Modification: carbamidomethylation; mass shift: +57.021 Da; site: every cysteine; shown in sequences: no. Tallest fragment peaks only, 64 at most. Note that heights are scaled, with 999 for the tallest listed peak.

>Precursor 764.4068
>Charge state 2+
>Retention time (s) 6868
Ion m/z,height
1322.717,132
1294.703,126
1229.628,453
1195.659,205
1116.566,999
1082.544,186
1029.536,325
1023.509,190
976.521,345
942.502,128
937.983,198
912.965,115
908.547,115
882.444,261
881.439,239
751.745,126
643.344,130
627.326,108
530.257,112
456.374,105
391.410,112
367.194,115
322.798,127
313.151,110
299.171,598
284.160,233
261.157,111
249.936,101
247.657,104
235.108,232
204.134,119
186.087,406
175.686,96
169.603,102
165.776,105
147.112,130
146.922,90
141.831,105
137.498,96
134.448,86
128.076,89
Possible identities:
1) ANLLSSK(succ)ALYYGK | 99%
Modified residues: succinylation on K7
Intensity explained: 45%
Bonds covered: 10 of 12
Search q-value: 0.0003
From protein: ATP synthase subunit g, mitochondrial (ATP20, Q12233)
Taxon: Saccharomyces cerevisiae
Order not shown by the fragments: A1-N2, K7-A8
Peak labels:
- y1, 147.112
- b2, 186.087
- y2, 204.134
- b3, 299.171
- y3, 367.194
- y4, 530.257
- y5, 643.344
- y7, 942.502
- y8, 1029.536
- y9, 1116.566
- y10, 1229.628

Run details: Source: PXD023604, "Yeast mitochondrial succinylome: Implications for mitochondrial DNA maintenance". Sample from Saccharomyces cerevisiae. The digestion used trypsin. The fragmentation method was HCD, and the measurements were made on LTQ Orbitrap Elite.